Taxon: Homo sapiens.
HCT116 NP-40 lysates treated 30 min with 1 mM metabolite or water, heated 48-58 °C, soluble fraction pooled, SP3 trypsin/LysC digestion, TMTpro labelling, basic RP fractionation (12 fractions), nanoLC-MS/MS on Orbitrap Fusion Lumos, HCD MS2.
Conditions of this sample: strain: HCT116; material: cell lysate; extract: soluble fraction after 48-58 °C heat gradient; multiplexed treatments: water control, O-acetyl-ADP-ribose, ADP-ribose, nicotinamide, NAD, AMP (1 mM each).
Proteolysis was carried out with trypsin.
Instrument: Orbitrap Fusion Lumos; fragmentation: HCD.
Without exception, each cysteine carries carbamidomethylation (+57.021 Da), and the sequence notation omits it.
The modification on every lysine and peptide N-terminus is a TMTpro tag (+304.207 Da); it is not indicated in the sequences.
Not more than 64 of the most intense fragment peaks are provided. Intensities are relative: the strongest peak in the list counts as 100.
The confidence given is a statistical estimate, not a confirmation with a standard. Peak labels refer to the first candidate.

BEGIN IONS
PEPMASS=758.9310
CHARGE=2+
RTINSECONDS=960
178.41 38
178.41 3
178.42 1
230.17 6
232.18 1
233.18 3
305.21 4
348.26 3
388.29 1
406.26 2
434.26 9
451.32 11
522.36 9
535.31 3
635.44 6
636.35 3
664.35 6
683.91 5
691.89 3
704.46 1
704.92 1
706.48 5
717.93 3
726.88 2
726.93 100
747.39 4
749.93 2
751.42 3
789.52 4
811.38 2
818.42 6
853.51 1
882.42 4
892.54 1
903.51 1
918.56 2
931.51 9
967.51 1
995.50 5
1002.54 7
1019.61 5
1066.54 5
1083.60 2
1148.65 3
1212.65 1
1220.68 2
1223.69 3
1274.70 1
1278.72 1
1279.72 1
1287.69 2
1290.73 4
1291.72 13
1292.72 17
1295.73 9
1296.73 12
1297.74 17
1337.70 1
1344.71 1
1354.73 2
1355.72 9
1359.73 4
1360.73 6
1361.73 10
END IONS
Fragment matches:
451.32 → y1 +K
522.36 → y2 +A
635.44 → y3 +L
706.48 → y4 +A
853.51 → y5 +M[Oxidation]
1083.60 → y7 +TE
434.26 → b1 +E
535.31 → b2 +T
664.35 → b3 +E
811.38 → b4 +M[Oxidation]
882.42 → b5 +A
995.50 → b6 +L
1066.54 → b7 +A
789.52 → y5-CH4SO
918.56 → y6-CH4SO
1019.61 → y7-CH4SO
747.39 → b4-CH4SO
818.42 → b5-CH4SO
931.51 → b6-CH4SO
1002.54 → b7-CH4SO
406.26 → a1
636.35 → a3
967.51 → a6
726.93 → precursor-CH4SO²⁺
749.93 → precursor-H2O²⁺
305.21 → intact tag
Candidate: ETEM[Oxidation]ALAK
Confidence: near certain
Runners-up: none close
Mods: oxidation on M4
Formula: C53[13C]14H115N11[15N]4O21S
Calculated mass: 1515.8464 Da
Share of listed intensity explained: 52%
Bonds covered: 7 of 7
Organism: Homo sapiens
Observed mass: 1515.847 Da
Residues whose order the peaks leave open: none